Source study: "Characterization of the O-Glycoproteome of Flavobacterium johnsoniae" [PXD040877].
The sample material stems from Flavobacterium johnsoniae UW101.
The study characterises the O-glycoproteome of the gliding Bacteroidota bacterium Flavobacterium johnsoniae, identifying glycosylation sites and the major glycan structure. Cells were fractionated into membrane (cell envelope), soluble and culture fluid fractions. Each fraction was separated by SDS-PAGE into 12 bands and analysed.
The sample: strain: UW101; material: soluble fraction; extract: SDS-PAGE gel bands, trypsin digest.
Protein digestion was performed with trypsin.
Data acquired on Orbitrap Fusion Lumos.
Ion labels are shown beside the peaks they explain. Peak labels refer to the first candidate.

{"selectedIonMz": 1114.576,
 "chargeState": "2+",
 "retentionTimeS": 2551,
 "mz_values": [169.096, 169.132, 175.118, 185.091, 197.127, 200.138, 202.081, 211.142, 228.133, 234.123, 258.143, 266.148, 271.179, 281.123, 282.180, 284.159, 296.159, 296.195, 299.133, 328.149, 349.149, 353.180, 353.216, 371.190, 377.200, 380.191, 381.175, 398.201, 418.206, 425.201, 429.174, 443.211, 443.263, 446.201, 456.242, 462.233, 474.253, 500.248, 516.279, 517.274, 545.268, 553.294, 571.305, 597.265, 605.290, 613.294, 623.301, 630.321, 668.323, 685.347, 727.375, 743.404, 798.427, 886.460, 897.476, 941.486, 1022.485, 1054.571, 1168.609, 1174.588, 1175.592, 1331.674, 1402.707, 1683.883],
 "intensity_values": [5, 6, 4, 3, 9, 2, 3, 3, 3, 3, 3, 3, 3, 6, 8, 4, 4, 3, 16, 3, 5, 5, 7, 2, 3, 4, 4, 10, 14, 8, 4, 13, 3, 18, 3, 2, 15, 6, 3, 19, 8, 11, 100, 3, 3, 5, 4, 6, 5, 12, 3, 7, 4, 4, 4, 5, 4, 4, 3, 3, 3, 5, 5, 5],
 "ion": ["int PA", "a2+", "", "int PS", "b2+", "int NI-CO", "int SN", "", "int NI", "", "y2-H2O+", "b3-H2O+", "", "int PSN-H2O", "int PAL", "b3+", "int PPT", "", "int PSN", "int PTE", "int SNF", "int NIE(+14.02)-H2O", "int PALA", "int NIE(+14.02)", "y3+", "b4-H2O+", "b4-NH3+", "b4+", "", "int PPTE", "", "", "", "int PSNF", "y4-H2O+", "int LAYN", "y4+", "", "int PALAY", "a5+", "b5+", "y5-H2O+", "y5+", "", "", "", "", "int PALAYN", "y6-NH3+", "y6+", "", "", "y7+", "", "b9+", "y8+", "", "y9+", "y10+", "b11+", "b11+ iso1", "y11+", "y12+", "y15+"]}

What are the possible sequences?
VPSNFPALAYNIE(+14.02)LNPPTEK
Est. probability: 0.90

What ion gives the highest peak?
The ion y5+ gives the peak at m/z 571.305; it corresponds to the last 5 residues (PPTEK), charge 1+.

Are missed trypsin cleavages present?
No site was missed.

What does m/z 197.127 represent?
Peak m/z 197.127 -> b2+: the first 2 residues (VP), charge 1+.